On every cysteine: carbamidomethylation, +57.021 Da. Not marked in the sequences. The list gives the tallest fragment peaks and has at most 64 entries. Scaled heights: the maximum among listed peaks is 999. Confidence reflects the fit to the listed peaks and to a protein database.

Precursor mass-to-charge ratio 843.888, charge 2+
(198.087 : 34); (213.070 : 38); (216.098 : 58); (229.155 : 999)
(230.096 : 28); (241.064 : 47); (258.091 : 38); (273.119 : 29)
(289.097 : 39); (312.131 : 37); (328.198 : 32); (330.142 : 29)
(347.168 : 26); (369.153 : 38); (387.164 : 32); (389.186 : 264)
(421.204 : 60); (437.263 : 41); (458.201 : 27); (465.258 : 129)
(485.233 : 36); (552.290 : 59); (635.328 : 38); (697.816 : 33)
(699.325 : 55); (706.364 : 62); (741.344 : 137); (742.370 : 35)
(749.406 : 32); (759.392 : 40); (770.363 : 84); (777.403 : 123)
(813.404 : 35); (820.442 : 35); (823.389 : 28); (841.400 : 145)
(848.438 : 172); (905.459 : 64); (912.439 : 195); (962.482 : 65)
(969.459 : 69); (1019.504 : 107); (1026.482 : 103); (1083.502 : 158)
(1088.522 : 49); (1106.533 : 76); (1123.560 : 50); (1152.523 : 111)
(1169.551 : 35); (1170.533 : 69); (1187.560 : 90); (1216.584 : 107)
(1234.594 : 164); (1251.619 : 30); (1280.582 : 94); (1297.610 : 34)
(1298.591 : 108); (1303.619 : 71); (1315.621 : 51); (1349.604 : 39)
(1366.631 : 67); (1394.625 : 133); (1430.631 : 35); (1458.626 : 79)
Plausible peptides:
1. KAQHSM[Oxidation]AAAGGGSQCPL (99%)
Molecular formula: C67H111N23O24S2
Intensity explained: 79%
Backbone bonds with an ion: 13 of 16
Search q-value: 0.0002
Protein match: Probable holocytochrome-c-type synthase (cchl-1, P53703)
Position in protein: 22-38
Organism: Caenorhabditis elegans
Specificity: one end was not made by the enzyme
Residues the ladder does not order: K1-Q3, P16-L17
Fragment matches: 198.087 int SQ-H2O | 216.098 int SQ | 229.155 y2+ | 230.096 int CP-CO | 258.091 int CP | 273.119 int GSQ | 289.097 int QC | 328.198 b3+ | 330.142 int GGSQ | 389.186 y3+ | 421.204 b8++ | 437.263 a4+ | 465.258 b4+ | 485.233 b10++ | 552.290 b5+ | 635.328 b6-CH4SO+ | 699.325 b6+ | 706.364 b7-CH4SO+ | 742.370 a7+ | 770.363 b7+ | 777.403 b8-CH4SO+ | 813.404 a8+ | 823.389 b8-H2O+ | 841.400 b8+ | 848.438 b9-CH4SO+ | 905.459 b10-CH4SO+ | 912.439 b9+ | 962.482 b11-CH4SO+ | 969.459 b10+ | 1019.504 b12-CH4SO+ | 1026.482 b11+ | 1083.502 b12+ | 1106.533 b13-CH4SO+ | 1152.523 b13-H2O+ | 1170.533 b13+ | 1234.594 b14-CH4SO+ | 1280.582 b14-H2O+ | 1298.591 b14+ | 1394.625 b15-CH4SO+ | 1430.631 a15+ | 1458.626 b15+

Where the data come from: The sample was obtained from Caenorhabditis elegans. Protein digestion was performed with chymotrypsin.